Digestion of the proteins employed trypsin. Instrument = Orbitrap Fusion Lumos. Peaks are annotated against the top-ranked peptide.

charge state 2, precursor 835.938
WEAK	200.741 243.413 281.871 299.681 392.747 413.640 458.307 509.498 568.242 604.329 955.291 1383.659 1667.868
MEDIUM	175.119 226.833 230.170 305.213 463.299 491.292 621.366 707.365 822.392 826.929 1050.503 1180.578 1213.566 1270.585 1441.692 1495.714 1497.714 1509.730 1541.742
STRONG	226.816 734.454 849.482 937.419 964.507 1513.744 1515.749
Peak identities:
- 734.454: y6
- 849.482: y7
- 964.507: y8
- 937.419: b5
- 1180.578: y10
- 1270.585: b8
- 463.299: a1
- 822.392: b4
- 175.119: y1
- 707.365: b3
- 826.929: prec-H2O 2+
- 491.292: b1
- 1050.503: b6
- 621.366: y5
- 1213.566: b7
- 305.213: intact tag
- 458.307: y4
- 1383.659: b9
Best candidate: (tmtpro)-WTDDDLYGIIR (prob. 0.99)
Formula: C70[13C]7H116N16[15N]2O23
Residues the ladder does not order: T2-D3